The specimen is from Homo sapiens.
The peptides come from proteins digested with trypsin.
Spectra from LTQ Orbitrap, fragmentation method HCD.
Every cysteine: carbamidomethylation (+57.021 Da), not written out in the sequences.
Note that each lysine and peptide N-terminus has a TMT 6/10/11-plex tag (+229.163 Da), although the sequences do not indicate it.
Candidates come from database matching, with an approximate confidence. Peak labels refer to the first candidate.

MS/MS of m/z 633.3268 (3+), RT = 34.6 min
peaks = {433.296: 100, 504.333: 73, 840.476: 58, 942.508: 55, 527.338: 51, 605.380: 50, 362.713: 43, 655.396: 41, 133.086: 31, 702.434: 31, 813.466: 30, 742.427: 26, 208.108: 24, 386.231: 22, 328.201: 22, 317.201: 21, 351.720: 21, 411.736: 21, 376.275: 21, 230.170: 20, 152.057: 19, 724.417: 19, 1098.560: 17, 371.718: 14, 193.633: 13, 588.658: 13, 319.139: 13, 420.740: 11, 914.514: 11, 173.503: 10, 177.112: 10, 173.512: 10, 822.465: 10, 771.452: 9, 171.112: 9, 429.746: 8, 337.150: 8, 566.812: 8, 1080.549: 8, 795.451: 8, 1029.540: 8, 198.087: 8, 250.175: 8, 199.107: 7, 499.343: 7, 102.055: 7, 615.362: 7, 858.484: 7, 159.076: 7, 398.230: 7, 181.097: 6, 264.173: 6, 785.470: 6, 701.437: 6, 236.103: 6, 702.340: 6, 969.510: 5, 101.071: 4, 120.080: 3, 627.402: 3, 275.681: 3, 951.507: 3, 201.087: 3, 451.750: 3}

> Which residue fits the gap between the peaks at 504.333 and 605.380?
The match is threonine (T): gap 101.047, residue mass 101.048.

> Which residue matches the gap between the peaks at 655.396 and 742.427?
Here the gap is 87.031, a match for serine (S) with its residue mass of 87.032.

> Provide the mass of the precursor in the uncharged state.
Computed: 1896.959 Da. Method: (m/z − 1.00728) × 3.

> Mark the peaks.
376.28: y1 +K
433.30: y2 +G
504.33: y3 +A
605.38: y4 +T
702.43: y5 +P
351.72: y5++
317.20: b1 +S
527.34: b3 +PL
655.40: b4 +Q
742.43: b5 +S
813.47: b6 +A
942.51: b7 +E
1029.54: b8 +S
771.45: y6-H3PO4
386.23: y6-H3PO4++
858.48: y7-H3PO4
429.75: y7-H3PO4++
724.42: b5-H2O
795.45: b6-H2O
1098.56: b9-H3PO4
499.34: a3
627.40: a4
785.47: a6
914.51: a7
159.08: int. SA
171.11: int. PT-CO
181.10: int. PT-H2O
199.11: int. PT
201.09: int. AE
101.07: imm. Q
102.06: imm. E
230.17: intact tag

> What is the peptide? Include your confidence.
{"SPLQSAESS(ph)PTAGK": "almost certain, 99%"}

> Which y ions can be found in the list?
y1, y2, y3, y4 and y5.

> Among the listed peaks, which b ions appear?
b1, b3, b4, b5, b6, b7 and b8.